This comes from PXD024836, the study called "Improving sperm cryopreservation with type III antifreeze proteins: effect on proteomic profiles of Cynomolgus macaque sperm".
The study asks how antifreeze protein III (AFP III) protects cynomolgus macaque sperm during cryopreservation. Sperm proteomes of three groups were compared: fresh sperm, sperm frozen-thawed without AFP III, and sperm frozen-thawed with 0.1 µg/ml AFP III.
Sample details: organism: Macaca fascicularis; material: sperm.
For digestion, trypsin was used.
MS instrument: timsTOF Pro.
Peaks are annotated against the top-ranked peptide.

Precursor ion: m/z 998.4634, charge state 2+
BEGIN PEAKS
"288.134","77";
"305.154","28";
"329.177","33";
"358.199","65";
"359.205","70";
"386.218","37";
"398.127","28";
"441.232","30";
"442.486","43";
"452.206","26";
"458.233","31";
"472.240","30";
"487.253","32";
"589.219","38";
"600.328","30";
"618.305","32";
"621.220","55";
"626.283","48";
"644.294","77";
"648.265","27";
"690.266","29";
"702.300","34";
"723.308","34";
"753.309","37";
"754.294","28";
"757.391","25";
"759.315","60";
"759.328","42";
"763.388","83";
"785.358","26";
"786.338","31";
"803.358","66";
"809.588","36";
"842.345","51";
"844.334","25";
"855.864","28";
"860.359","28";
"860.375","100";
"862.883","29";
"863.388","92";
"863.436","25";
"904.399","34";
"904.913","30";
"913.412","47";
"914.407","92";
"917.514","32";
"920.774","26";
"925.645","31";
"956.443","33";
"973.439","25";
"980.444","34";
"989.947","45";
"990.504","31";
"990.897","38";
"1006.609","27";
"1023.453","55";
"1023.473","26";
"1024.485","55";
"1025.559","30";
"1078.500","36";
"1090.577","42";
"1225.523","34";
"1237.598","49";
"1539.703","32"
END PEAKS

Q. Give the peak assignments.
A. y3 = 358.199; y4 = 487.253; y5 = 600.328; y6 = 763.388; y8 = 1023.473; y10 = 1237.598; y14 2+ = 862.883; y15 2+ = 913.412; b4 = 458.233; b6 = 644.294; b7 = 759.328; b8 = 860.375; b9 = 973.439; y15-H2O 2+ = 904.399; y15-NH3 2+ = 904.913; b6-H2O = 626.283; b8-H2O = 842.345; p-NH3 2+ = 989.947

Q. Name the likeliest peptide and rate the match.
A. GITWGEDTLMEYLENPK
Reliability: very high
Could also be: n/a